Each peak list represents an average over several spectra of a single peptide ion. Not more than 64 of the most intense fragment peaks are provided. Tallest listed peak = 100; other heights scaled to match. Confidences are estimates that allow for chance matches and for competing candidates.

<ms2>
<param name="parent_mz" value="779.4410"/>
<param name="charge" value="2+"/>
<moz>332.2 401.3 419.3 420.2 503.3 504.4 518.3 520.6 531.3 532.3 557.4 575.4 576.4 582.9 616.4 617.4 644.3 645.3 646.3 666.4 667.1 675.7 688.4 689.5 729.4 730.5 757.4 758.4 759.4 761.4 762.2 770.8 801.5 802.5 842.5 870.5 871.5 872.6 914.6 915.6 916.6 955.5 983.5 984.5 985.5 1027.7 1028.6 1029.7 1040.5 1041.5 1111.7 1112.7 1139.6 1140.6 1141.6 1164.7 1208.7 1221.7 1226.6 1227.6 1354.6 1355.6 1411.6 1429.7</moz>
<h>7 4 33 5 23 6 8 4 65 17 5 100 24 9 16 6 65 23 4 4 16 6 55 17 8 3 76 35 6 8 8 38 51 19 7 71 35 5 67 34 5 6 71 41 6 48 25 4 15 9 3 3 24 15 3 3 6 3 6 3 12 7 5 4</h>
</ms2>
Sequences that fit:
#1 Q[Gln->pyro-Glu]PQGHLLLIGVSGAGK (0.99)
Molecular formula: C70H116N20O20
Monoisotopic mass: 1556.8675 Da
Cleavages seen: 10 of 15
Species: Rattus norvegicus
Order not shown by the fragments: Q1-Q3, G13-K16
Assignments: y4 332.2, y5 419.3, y6 518.3, y7 575.4, y8 688.4, y9 801.5, y10 914.6, y11 1027.7, y12 1164.7, y12(2+) 582.9, y13 1221.7, b5 531.3, b6 644.3, b7 757.4, b8 870.5, b9 983.5, b10 1040.5, b11 1139.6, b12 1226.6, y7-18 557.4, y14-18(2+) 666.4, b12-18 1208.7, a5 503.3, a6 616.4, a7 729.4, a8 842.5, a9 955.5, a11 1111.7, precursor-18(2+) 770.8, y5+i 420.2, b5+i 532.3, y7+i 576.4, b6+i 645.3, y8+i 689.5, b7+i 758.4, y9+i 802.5, b8+i 871.5, y10+i 915.6, b9+i 984.5, y11+i 1028.6, b10+i 1041.5, b11+i 1140.6, b12+i 1227.6

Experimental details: The biological source of the sample is Rattus norvegicus. Acquired with CID fragmentation. Fragment m/z values are accurate only to about 0.5.